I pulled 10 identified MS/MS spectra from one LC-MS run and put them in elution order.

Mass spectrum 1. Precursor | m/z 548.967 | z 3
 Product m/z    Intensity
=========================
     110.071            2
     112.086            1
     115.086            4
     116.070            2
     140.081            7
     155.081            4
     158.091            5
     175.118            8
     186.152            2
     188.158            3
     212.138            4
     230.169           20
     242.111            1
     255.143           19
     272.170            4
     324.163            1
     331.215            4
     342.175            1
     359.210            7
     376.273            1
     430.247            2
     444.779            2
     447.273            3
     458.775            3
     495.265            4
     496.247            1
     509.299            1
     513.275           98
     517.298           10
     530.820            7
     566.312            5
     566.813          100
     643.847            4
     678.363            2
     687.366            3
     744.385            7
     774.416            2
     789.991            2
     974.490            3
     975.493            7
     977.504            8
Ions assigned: 112.086 Imm-R-17; 155.081 internal PG; 158.091 y1-17; 175.118 y1; 230.169 intact tag; 242.111 internal PGS; 255.143 y2-17; 272.170 y2; 331.215 a1; 342.175 y3-17; 359.210 b1; 430.247 b2; 458.775 b4^2; 495.265 y5-18; 496.247 y5-17; 509.299 b5^2; 513.275 y5; 566.813 b6^2; 643.847 b8^2; 678.363 b9-18^2; 687.366 b9^2
Plausible peptides:
* (tmt)-EAK(tmt)ETDPGSPR 0.99
PTMs: a TMT 6/10/11-plex tag on the N-terminus and a TMT 6/10/11-plex tag on K3
Calculated mass: 1643.8884 Da

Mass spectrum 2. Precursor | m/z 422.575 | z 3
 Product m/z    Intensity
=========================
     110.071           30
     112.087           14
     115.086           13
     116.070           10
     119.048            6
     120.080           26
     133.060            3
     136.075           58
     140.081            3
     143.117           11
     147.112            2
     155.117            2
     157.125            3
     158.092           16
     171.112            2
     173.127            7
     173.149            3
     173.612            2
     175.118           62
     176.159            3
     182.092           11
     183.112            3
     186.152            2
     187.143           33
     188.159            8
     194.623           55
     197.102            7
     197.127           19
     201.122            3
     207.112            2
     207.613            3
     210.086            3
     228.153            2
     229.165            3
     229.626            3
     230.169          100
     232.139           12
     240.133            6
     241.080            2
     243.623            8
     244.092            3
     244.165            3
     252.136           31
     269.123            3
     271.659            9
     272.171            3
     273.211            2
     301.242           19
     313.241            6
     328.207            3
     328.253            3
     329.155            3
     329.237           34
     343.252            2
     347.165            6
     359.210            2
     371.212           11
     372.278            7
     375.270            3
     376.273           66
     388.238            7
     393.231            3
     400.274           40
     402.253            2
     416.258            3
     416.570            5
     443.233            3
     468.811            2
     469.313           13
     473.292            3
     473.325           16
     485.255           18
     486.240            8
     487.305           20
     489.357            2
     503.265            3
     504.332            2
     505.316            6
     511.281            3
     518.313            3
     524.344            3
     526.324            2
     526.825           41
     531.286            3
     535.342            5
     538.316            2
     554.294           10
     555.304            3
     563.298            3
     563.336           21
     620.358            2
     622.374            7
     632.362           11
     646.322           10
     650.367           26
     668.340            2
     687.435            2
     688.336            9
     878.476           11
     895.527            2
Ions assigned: 112.087 Imm-R-17; 136.075 Imm-Y; 158.092 y1-17; 173.127 internal SL-28; 175.118 y1; 183.112 internal SL-18; 194.623 y3^2; 201.122 internal SL; 230.169 intact tag; 243.623 y4-17^2; 252.136 y4^2; 301.242 a1; 329.155 internal DGR; 329.237 b1; 371.212 y3-17; 372.278 a2; 388.238 y3; 400.274 b2; 416.570 precursor-18^3; 485.255 y4-18; 486.240 y4-17; 503.265 y4; 535.342 a3; 563.336 b3; 622.374 a4; 632.362 b4-18; 650.367 b4; 878.476 b6
Plausible peptides:
* (tmt)-VAYSLDGRR 0.99
PTMs: a TMT 6/10/11-plex tag on the N-terminus
Calculated mass: 1264.7091 Da

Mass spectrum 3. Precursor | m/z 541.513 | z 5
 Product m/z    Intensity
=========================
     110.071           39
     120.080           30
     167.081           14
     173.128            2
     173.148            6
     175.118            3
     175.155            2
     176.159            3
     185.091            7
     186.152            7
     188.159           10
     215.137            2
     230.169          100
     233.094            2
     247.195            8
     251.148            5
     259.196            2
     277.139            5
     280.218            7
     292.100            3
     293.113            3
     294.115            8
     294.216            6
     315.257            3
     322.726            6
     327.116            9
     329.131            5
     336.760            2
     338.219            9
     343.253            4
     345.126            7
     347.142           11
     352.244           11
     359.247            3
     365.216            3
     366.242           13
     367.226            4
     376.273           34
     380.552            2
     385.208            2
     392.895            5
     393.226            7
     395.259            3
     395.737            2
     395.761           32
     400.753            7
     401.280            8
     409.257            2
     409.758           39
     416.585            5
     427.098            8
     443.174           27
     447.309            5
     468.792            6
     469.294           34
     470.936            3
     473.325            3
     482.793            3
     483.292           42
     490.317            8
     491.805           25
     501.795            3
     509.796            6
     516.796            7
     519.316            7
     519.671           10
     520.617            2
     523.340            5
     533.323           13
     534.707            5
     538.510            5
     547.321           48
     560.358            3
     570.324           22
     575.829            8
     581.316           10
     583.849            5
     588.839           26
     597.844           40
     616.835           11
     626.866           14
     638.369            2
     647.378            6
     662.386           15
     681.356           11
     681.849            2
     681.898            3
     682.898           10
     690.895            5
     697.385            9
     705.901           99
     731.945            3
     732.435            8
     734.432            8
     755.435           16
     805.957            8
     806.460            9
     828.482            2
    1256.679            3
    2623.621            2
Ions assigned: 110.071 Imm-H; 120.080 Imm-F; 230.169 intact tag; 251.148 internal LH; 294.216 b1^2; 322.726 b2^2; 359.247 y1-17; 366.242 b3^2; 376.273 y1; 380.552 y7^3; 400.753 b4-18^2; 409.758 b4^2; 470.936 y10^3; 483.292 b5^2; 490.317 y2; 501.795 y6^2; 547.321 b6^2; 570.324 y7^2; 588.839 b7-18^2; 597.844 b7^2; 626.866 y8^2; 638.369 b8-18^2; 647.378 b8^2; 662.386 y9^2; 690.895 b9^2; 697.385 y10-17^2; 705.901 y10^2; 755.435 y11^2; 805.957 y12^2; 806.460 y12^2 isotope
Plausible peptides:
* (tmt)-K(tmt)GSSFQTVSALHRENLNK(tmt) 0.99
PTMs: a TMT 6/10/11-plex tag on the N-terminus, a TMT 6/10/11-plex tag on K1 and a TMT 6/10/11-plex tag on K18
Calculated mass: 2702.5436 Da

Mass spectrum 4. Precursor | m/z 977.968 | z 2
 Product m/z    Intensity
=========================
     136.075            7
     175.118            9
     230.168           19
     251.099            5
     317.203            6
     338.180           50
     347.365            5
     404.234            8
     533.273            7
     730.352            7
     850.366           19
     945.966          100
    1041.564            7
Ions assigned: 136.075 Imm-Y; 175.118 y1; 230.168 intact tag; 317.203 b1; 338.180 y2; 404.234 b2; 533.273 b3; 730.352 b5-64; 850.366 y7; 945.966 precursor-64^2
Plausible peptides:
* (tmt)-SSEM(ox)NVLVPQGDDYR 0.90
PTMs: a TMT 6/10/11-plex tag on the N-terminus and oxidation on M4
Calculated mass: 1953.9305 Da

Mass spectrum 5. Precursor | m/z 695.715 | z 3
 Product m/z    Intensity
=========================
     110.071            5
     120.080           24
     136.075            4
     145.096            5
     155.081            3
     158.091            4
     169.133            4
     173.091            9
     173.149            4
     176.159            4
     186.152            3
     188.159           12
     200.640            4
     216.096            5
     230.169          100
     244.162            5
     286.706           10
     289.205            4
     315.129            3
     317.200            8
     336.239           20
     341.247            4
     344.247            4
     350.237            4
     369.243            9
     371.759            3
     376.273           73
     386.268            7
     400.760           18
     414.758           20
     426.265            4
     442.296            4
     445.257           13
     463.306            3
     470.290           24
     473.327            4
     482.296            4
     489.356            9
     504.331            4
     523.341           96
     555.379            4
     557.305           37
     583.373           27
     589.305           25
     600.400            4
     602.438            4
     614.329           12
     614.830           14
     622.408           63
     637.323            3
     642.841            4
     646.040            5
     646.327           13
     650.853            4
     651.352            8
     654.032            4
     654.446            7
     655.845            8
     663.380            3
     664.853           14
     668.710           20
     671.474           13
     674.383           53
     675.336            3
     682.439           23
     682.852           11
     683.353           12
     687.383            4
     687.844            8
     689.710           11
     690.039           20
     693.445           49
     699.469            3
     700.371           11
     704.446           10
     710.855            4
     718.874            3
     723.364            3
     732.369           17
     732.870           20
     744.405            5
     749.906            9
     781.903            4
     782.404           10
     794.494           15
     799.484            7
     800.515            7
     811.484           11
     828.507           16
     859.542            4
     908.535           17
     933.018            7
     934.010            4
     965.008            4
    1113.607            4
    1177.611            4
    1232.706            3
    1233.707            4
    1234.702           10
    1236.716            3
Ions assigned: 120.080 Imm-F; 145.096 internal TA-28; 155.081 internal TA-18; 173.091 internal TA; 216.096 internal NT; 230.169 intact tag; 244.162 b2^2; 350.237 b4^2; 376.273 y1; 386.268 b1; 414.758 b5^2; 470.290 b2-17; 523.341 y2; 583.373 b3-17; 589.305 b8^2; 600.400 b3; 622.408 y3; 637.323 b9-18^2; 646.327 b9^2; 671.474 a4; 674.383 precursor-64^3; 682.439 b4-17; 687.844 b10-18^2; 689.710 precursor-18^3; 690.039 precursor-17^3; 693.445 y4; 699.469 b4; 723.364 b11-18^2; 732.369 b11^2; 732.870 b11^2 isotope; 781.903 b12^2; 794.494 y5; 800.515 a5; 811.484 b5-17; 828.507 b5; 908.535 y6; 1113.607 b8-64; 1177.611 b8
Plausible peptides:
* (tmt)-RTLVEM(ox)SDNTAVFK(tmt) 0.99
PTMs: a TMT 6/10/11-plex tag on the N-terminus, oxidation on M6 and a TMT 6/10/11-plex tag on K14
Calculated mass: 2084.1342 Da

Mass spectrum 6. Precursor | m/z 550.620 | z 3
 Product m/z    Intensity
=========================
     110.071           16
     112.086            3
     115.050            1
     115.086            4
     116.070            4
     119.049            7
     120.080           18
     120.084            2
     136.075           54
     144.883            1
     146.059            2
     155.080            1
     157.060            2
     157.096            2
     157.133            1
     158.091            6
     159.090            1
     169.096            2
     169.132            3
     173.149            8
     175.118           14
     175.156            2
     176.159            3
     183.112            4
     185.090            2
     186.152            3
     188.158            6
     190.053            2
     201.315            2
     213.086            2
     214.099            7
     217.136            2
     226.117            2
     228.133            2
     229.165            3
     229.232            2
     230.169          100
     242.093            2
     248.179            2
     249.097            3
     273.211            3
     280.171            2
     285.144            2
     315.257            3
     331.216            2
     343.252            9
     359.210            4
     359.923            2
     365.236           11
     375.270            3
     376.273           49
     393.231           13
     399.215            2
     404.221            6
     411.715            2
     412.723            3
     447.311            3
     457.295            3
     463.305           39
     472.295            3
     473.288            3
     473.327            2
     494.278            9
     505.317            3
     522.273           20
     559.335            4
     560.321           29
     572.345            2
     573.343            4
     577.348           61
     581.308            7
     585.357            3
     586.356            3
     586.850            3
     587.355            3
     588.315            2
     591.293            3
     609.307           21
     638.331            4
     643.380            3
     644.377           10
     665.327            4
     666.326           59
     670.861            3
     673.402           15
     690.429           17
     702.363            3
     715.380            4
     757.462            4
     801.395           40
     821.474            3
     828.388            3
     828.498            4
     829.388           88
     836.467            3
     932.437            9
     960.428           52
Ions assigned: 136.075 Imm-Y; 228.133 internal LN; 230.169 intact tag; 280.171 y3-18^2; 365.236 a1; 376.273 y1; 393.231 b1; 463.305 y2; 494.278 a2; 522.273 b2; 559.335 y3-18; 560.321 y3-17; 577.348 y3; 581.308 a3; 591.293 b3-18; 609.307 b3; 638.331 a4; 666.326 b4; 673.402 y4-17; 690.429 y4; 801.395 a5; 821.474 y5; 829.388 b5; 932.437 a6; 960.428 b6
Plausible peptides:
* (tmt)-YESGYMLNSK(tmt) 0.99
PTMs: a TMT 6/10/11-plex tag on the N-terminus and a TMT 6/10/11-plex tag on K10
Calculated mass: 1648.8536 Da

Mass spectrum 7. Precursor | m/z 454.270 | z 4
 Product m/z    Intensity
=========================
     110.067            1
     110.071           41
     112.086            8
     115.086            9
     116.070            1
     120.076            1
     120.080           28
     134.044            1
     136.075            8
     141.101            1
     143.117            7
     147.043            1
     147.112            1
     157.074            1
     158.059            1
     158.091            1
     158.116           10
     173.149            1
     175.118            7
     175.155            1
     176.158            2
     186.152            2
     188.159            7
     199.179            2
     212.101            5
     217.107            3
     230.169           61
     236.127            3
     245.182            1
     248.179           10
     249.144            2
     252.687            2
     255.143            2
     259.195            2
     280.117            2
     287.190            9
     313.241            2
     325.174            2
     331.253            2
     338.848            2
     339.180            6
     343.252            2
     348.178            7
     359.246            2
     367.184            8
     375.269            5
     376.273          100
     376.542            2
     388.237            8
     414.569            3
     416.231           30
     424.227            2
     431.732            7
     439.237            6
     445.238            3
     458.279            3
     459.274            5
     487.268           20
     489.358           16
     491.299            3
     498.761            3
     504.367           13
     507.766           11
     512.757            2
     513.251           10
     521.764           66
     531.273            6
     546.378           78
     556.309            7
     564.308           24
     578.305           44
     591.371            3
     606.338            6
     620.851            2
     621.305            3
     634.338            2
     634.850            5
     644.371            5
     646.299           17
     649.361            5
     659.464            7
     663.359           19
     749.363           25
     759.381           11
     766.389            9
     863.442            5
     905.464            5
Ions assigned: 110.071 Imm-H; 112.086 Imm-R-17; 120.080 Imm-F; 230.169 intact tag; 245.182 y2^2; 259.195 a1; 287.190 b1; 348.178 b7^3; 359.246 y1-17; 376.273 y1; 388.237 a2; 416.231 b2; 459.274 a3; 487.268 b3; 489.358 y2; 512.757 b7-18^2; 513.251 b7-17^2; 521.764 b7^2; 546.378 y3; 578.305 b8^2; 606.338 a4; 634.338 b4; 634.850 b9^2; 659.464 y4; 663.359 b10^2; 749.363 b5; 905.464 b6
Plausible peptides:
* (tmt)-GEAFDRHLLGLK(tmt) 0.99
PTMs: a TMT 6/10/11-plex tag on the N-terminus and a TMT 6/10/11-plex tag on K12
Calculated mass: 1813.0616 Da

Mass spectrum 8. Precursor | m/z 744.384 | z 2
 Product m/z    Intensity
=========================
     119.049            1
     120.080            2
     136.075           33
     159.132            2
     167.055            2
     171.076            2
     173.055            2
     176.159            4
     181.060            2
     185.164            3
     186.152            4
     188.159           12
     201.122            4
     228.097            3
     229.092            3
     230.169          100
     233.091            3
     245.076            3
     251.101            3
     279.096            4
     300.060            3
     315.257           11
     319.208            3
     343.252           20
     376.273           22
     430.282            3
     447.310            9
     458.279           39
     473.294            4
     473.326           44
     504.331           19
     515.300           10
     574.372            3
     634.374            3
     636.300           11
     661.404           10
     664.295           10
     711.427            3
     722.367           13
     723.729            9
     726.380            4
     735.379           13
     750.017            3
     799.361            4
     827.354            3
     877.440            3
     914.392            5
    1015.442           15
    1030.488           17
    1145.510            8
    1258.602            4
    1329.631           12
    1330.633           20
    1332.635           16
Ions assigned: 136.075 Imm-Y; 173.055 internal DG; 230.169 intact tag; 233.091 internal YS-18; 251.101 internal YS; 315.257 a1; 343.252 b1; 376.273 y1; 430.282 a2; 458.279 b2; 473.326 y2; 515.300 b3; 574.372 y3; 636.300 a4; 661.404 y4; 664.295 b4; 735.379 precursor-18^2; 799.361 a5; 827.354 b5; 914.392 b6; 1015.442 b7; 1030.488 y7; 1145.510 y8
Plausible peptides:
* (tmt)-LDGC(mmts)YSTPK(tmt) 0.99
PTMs: a TMT 6/10/11-plex tag on the N-terminus, methylthio (MMTS) blocking on C4 and a TMT 6/10/11-plex tag on K9
Calculated mass: 1486.7566 Da

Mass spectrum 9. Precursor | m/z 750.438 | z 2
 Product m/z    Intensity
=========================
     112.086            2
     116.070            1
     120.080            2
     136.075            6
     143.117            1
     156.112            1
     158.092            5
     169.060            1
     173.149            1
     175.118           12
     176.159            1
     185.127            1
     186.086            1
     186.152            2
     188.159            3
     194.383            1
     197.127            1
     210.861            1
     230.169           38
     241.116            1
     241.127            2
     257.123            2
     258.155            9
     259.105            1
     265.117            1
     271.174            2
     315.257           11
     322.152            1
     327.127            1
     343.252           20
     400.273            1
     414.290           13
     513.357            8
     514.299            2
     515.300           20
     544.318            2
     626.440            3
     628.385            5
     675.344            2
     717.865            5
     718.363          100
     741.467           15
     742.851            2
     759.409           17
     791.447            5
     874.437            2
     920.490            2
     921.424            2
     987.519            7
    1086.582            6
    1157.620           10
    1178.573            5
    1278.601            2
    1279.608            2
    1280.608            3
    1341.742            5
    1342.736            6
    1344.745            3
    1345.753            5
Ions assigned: 112.086 Imm-R-17; 158.092 y1-17; 175.118 y1; 230.169 intact tag; 257.123 internal QAG; 271.174 y2-17; 315.257 a1; 343.252 b1; 414.290 b2; 513.357 b3; 544.318 y5; 626.440 b4; 741.467 b5; 759.409 y7; 874.437 y8; 987.519 y9; 1086.582 y10; 1157.620 y11
Plausible peptides:
* (tmt)-LAVLDSQAGQIR 0.99
PTMs: a TMT 6/10/11-plex tag on the N-terminus
Calculated mass: 1498.8670 Da
Apparently also in the isolation window: (tmt)-LGDLYEEEM(ox)R [z=2] - 322.152 y2; 400.273 b2; 515.300 b3; 628.385 b4; 791.447 b5; 920.490 b6; 1178.573 b8

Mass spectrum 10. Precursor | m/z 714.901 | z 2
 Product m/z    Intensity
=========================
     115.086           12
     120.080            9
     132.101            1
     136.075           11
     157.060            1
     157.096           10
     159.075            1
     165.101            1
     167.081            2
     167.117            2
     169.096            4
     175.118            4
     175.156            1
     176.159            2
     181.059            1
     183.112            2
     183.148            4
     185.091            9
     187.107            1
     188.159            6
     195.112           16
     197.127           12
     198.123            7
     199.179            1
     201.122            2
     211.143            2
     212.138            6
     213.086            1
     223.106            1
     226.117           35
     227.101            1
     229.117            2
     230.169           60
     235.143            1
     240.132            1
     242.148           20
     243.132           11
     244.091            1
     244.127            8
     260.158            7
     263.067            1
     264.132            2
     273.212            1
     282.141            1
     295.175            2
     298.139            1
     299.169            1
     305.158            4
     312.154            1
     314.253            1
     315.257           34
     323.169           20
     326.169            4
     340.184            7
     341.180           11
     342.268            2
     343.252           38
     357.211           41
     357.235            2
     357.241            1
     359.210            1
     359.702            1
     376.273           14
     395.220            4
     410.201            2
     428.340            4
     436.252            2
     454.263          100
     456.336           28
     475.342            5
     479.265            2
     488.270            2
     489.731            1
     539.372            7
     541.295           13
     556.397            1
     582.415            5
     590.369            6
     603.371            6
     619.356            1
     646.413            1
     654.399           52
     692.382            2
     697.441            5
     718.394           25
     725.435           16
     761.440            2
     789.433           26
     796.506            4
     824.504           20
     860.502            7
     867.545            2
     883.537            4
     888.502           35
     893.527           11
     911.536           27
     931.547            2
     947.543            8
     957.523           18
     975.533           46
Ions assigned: 132.101 y1; 157.096 internal SP-28; 167.081 internal SP-18; 167.117 internal PP-28; 169.096 internal VS-18; 185.091 internal SP; 187.107 internal VS; 195.112 internal PP; 198.123 internal PQ-28; 226.117 internal PQ; 230.169 intact tag; 242.148 y2-18; 243.132 y2-17; 260.158 y2; 263.067 internal M(ox)D; 264.132 internal SPP-18; 282.141 internal SPP; 315.257 a1; 323.169 internal PPQ; 340.184 y3-17; 343.252 b1; 357.211 y3; 410.201 internal SPPQ; 428.340 a2; 436.252 y4-18; 454.263 y4; 456.336 b2; 539.372 b3-64; 541.295 y5; 603.371 b3; 654.399 b4-64; 718.394 b4; 725.435 b5-64; 761.440 a5; 789.433 b5; 824.504 b6-64; 860.502 a6; 888.502 b6; 911.536 b7-64; 947.543 a7; 957.523 b7-18; 975.533 b7
Plausible peptides:
* (tmt)-ILM(ox)DAVSPPQI 0.99
PTMs: a TMT 6/10/11-plex tag on the N-terminus and oxidation on M3
Calculated mass: 1427.7897 Da

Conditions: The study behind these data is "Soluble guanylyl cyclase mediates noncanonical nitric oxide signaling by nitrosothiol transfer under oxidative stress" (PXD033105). The study's record names Mus musculus and Rattus norvegicus. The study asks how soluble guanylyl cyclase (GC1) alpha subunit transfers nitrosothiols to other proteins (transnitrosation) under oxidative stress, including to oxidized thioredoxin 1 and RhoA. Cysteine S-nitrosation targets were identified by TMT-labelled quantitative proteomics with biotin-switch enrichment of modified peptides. The digesting enzyme was trypsin. MS instrument: Q Exactive HF.